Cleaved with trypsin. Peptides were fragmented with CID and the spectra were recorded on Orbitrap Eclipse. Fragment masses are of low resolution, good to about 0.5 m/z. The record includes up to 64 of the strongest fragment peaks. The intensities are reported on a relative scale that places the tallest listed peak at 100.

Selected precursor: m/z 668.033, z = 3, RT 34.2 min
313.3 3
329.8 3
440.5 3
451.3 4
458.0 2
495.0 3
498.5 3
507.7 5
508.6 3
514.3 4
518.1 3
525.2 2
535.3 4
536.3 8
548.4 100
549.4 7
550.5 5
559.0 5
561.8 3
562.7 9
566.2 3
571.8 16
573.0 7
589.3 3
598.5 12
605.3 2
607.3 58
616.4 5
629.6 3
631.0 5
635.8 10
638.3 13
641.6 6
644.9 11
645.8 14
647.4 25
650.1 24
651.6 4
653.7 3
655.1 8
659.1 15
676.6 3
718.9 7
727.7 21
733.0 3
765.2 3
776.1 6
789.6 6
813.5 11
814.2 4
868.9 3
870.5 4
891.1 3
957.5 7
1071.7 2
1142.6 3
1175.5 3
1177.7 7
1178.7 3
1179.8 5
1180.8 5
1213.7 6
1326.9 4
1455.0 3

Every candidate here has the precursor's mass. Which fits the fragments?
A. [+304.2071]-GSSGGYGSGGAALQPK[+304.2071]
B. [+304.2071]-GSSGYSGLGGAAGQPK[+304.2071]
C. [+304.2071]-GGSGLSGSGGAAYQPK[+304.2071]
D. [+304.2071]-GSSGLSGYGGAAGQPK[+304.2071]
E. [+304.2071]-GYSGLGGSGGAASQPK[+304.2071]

Candidate A, [+304.2071]-GSSGGYGSGGAALQPK[+304.2071].

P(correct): 99%
Ions assigned: 451.3 [y1+], 548.4 [y2+], 676.6 [y3+], 789.6 [y4+], 495.0 [y7++], 813.5 [b6+], 870.5 [b7+], 957.5 [b8+], 1142.6 [b11+], 571.8 [b11++], 1213.7 [b12+], 607.3 [b12++], 727.7 [b14++], 562.7 [b11-H2O++], 598.5 [b12-H2O++], 718.9 [b14-H2O++], 549.4 [y2+ isotope]